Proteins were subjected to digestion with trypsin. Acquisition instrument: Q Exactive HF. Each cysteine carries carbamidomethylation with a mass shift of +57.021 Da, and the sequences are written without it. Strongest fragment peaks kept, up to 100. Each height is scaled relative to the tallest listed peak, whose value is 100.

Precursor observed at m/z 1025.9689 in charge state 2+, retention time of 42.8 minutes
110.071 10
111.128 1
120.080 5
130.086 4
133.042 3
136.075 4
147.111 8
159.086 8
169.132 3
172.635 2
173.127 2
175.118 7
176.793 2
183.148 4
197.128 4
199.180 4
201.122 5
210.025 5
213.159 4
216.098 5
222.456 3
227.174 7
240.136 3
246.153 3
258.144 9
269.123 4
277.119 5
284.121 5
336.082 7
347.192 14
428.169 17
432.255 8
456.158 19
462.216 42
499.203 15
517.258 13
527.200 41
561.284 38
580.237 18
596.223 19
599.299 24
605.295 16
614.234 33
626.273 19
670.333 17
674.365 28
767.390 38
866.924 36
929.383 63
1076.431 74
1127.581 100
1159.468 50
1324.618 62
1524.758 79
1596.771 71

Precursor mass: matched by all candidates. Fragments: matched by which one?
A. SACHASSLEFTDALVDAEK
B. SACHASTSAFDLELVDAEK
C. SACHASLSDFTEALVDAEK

Choice C, SACHASLSDFTEALVDAEK. Match counts for b and y ions: 10 for A, 10 for B and 13 for C.

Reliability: 0.99
Identified fragments: 1524.758 = y14, 1076.431 = b10, 929.383 = b9, 1324.618 = y12, 1159.468 = b11-H2O, 462.216 = y4, 527.200 = b5, 561.284 = y5, 866.924 = y16 2+, 614.234 = b6, 674.365 = y6, 596.223 = b6-H2O, 456.158 = b4, 580.237 = b11-H2O 2+, 428.169 = a4, 499.203 = a5, 347.192 = y3, 110.071 = imm(H), 258.144 = y2-H2O, 147.111 = y1, 120.080 = imm(F), 201.122 = int(SL), 130.086 = y1-NH3, 213.159 = int(LV), 133.042 = imm(C(cam)), 173.127 = int(SL-CO)